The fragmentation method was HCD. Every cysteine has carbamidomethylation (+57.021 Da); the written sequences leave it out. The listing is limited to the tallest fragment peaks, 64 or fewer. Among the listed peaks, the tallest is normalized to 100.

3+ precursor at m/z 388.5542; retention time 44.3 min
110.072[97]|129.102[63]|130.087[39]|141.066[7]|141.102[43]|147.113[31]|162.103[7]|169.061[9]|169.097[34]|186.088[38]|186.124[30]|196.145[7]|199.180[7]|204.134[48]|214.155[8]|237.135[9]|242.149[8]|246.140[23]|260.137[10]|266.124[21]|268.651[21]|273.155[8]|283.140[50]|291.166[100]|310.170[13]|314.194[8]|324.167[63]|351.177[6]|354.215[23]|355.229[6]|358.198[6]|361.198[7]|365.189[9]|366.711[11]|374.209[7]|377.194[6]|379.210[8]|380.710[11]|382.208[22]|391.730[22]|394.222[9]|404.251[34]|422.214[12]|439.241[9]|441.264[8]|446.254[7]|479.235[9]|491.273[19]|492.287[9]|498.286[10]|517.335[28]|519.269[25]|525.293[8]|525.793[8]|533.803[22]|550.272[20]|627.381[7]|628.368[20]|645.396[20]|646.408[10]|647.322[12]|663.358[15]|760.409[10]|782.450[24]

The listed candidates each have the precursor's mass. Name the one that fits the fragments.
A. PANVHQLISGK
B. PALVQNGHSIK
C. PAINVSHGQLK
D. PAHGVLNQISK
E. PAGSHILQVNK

The peptide is PANVHQLISGK (A). Number of matched b and y ions: 20 for A, 4 for B, 4 for C, 4 for D and 4 for E.

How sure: very strong
Peak identities: {"291.166": "y3", "110.072": "imm. H", "324.167": "b6++", "129.102": "y1-H2O", "283.140": "b3", "204.134": "y2", "141.102": "a2", "130.087": "y1-NH3", "186.088": "int. AN", "169.097": "b2", "404.251": "y4", "147.113": "y1", "186.124": "y2-H2O", "517.335": "y5", "519.269": "b5", "782.450": "y7", "354.215": "a4", "391.730": "y7++", "382.208": "b4", "533.803": "y10++", "266.124": "int. HQ", "645.396": "y6", "628.368": "y6-NH3", "491.273": "a5", "422.214": "int. ANVH", "647.322": "b6", "380.710": "b7++", "260.137": "b5++", "760.409": "b7", "498.286": "y9++", "237.135": "int. VH", "479.235": "int. NVHQ", "273.155": "y3-H2O", "314.194": "y6-H2O++", "242.149": "int. QL", "214.155": "int. QL-CO", "525.793": "y10-NH3++ isotope", "379.210": "int. HQL", "525.293": "y10-NH3++", "441.264": "y8++", "627.381": "y6-H2O", "351.177": "int. NVH"}